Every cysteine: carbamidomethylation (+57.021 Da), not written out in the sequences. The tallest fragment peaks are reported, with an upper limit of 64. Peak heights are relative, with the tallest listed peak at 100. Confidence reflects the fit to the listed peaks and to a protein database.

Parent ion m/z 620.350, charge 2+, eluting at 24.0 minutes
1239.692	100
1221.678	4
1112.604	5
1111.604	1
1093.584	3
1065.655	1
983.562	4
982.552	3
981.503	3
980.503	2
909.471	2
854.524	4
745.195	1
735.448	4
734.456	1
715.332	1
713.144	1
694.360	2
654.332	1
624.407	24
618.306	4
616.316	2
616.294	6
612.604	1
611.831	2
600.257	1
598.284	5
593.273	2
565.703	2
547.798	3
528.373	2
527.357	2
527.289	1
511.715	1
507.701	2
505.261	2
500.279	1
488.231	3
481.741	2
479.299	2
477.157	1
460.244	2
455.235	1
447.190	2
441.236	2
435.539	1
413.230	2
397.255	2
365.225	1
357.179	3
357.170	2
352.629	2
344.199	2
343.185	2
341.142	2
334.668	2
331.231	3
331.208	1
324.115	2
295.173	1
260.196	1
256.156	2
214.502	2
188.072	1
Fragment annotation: 260.196 [y2+ +LK]; 331.231 [y3+ +A]; 527.357 [y5+ +PV]; 624.407 [y6+ +P]; 982.552 [y9+ +ETQ]; 1111.604 [y10+ +E]; 488.231 [b4+]; 616.294 [b5+ +Q]; 357.179 [b6++ +P]; 909.471 [b8+ +PV]; 455.235 [b8++]; 980.503 [b9+ +A]; 1093.584 [b10+ +L]; 735.448 [y7-NH3+]; 547.798 [y10-NH3++]; 598.284 [b5-H2O+]; 611.831 [p-NH3++]; 1239.692 [p+]; 981.503 [b9+ isotope]; 983.562 [y9+ isotope]
Call: KEETQPPVALK
Confidence: near certain
Formula: C55H94N14O18
Monoisotopic mass: 1238.6871 Da
Taxon: Homo sapiens
Neutral mass: 1238.685 Da
Residues whose order the peaks leave open: E3-T4, P7-V8

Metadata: Species sampled: Homo sapiens. Proteolytic enzyme: trypsin.